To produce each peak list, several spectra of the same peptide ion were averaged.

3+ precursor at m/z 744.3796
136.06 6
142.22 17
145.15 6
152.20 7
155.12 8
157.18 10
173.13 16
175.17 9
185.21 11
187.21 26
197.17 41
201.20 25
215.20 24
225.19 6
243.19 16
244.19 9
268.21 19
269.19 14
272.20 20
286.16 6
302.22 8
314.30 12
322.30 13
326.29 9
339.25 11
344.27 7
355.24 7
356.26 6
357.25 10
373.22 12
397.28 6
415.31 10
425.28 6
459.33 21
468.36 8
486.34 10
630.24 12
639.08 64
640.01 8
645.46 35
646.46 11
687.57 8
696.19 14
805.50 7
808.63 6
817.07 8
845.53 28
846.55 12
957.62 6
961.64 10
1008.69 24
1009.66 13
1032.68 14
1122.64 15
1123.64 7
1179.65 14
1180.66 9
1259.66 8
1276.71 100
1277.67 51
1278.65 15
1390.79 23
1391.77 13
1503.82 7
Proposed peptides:
* LTAEAIELNPGNYTVWHFR [99%]
PTMs: none
Calculated monoisotopic mass: 2230.1171 Da
Bond coverage: 16 of 18
Residues whose order the peaks leave open: L1-T2, T14-V15
Annotated peaks: 1276.71 = y10, 639.08 = y10^2, 1277.67 = y10 isotope, 197.17 = b2-H2O, 645.46 = y4, 845.53 = y6, 187.21 = a2, 1008.69 = y7, 215.20 = b2, 1390.79 = y11, 459.33 = y3, 268.21 = b3-H2O, 1122.64 = y8, 1179.65 = y9, 696.19 = y11^2, 1391.77 = y11 isotope, 1009.66 = y7 isotope, 322.30 = y2, 846.55 = y6 isotope, 646.46 = y4 isotope, 157.18 = y1-H2O, 486.34 = b5, 415.31 = b4, 1180.66 = y9 isotope, 175.17 = y1, 468.36 = b5-H2O, 817.07 = y13^2, 1259.66 = y10-NH3, 1123.64 = y8 isotope, 1503.82 = y12, 136.06 = Imm-Y, 397.28 = b4-H2O, 286.16 = b3

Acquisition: The sample originates from Zea mays. The fragments were produced by HCD. Fragment m/z values are accurate only to about 0.5.